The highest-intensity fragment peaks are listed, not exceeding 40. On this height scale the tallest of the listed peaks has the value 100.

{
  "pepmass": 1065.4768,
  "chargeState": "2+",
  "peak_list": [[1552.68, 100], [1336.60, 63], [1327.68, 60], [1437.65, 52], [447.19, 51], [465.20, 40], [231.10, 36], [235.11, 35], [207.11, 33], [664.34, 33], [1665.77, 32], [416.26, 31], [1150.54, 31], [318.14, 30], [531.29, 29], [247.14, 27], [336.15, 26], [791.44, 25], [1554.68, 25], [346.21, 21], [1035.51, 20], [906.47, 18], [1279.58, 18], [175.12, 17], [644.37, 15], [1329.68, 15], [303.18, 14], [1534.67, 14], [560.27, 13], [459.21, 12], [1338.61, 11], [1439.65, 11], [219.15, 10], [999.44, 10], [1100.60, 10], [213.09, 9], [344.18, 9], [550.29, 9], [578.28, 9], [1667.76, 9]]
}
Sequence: SFTEIDTGEDEDFLDLQR
Est. probability: 99%
Theoretical neutral mass: 2128.9437 Da | Intensity explained: 77% | Bonds covered: 16 of 17 | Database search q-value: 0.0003 | From protein: Potassium voltage-gated channel subfamily B member 2 (Kcnb2, A6H8H5) | Precursor neutral mass: 2128.939 Da
Identified fragments: 1552.68: y13, 1336.60: y11, 1437.65: y12, 447.19: b4-H2O, 465.20: b4, 231.10: int(TE), 235.11: b2, 207.11: a2, 1665.77: y14, 416.26: y3, 1150.54: y9, 318.14: b3-H2O, 531.29: y4, 336.15: b3, 791.44: y6, 1035.51: y8, 906.47: y7, 1279.58: y10, 175.12: y1, 644.37: y5, 303.18: y2, 1534.67: y13-H2O, 560.27: b5-H2O, 459.21: int(TEID), 213.09: int(TE-H2O), 344.18: int(TEI), 550.29: a5, 578.28: b5

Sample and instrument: The biological material was derived from Mus musculus. Conditions of this sample: material: brain. Peptides were produced with trypsin as the protease. The instrument used was Q Exactive.